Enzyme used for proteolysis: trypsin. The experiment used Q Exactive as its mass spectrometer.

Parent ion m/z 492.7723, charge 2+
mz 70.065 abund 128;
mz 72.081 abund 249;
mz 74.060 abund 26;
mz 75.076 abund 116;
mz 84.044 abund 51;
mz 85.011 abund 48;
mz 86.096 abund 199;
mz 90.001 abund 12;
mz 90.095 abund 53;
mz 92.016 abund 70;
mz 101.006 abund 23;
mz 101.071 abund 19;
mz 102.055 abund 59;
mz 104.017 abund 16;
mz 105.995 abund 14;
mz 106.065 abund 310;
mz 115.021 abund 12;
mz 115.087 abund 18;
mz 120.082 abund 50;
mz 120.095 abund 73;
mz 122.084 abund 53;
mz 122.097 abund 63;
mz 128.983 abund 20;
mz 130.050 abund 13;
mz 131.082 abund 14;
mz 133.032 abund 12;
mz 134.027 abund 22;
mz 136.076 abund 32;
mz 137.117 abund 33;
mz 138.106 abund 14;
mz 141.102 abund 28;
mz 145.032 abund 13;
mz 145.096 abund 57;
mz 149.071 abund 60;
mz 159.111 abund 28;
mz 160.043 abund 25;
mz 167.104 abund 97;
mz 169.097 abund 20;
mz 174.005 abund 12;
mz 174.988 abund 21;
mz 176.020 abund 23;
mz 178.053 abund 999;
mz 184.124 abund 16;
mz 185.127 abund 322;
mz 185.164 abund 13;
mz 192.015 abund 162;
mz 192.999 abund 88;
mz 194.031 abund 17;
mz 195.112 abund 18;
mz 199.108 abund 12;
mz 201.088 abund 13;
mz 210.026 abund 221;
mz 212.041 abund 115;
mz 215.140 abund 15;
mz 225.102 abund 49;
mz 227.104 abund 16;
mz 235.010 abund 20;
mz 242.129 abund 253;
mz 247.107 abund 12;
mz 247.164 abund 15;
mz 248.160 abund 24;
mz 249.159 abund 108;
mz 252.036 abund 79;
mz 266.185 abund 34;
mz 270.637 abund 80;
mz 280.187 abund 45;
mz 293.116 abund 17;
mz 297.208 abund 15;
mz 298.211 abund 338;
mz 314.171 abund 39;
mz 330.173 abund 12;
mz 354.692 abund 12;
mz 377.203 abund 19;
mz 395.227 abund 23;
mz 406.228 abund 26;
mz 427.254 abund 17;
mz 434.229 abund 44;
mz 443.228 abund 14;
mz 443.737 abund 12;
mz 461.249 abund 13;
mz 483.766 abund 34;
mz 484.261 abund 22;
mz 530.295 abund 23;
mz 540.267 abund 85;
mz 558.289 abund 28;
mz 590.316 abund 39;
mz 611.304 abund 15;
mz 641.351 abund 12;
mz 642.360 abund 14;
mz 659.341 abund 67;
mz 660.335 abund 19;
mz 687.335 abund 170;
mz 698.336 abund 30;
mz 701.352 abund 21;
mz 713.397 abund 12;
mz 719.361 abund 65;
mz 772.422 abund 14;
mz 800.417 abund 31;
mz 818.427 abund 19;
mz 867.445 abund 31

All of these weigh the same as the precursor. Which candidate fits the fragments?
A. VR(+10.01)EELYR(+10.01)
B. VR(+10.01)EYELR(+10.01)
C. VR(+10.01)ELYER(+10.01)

B - VR(+10.01)EYELR(+10.01). In terms of matched b and y ions, the counts are 6 for A, 10 for B and 7 for C.

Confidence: firm, 99%
Peak annotations:
  72.081 imm. V
  84.044 imm. E-H2O
  86.096 imm. L/I
  102.055 imm. E
  136.076 imm. Y
  185.127 y1
  249.159 b2-NH3
  266.185 b2
  298.211 y2
  395.227 b3
  427.254 y3
  434.229 y6-H2O²⁺
  483.766 prec-H2O²⁺
  484.261 prec-NH3²⁺
  530.295 a4
  558.289 b4
  590.316 y4
  659.341 a5
  687.335 b5
  701.352 y5-H2O
  719.361 y5
  772.422 a6
  800.417 b6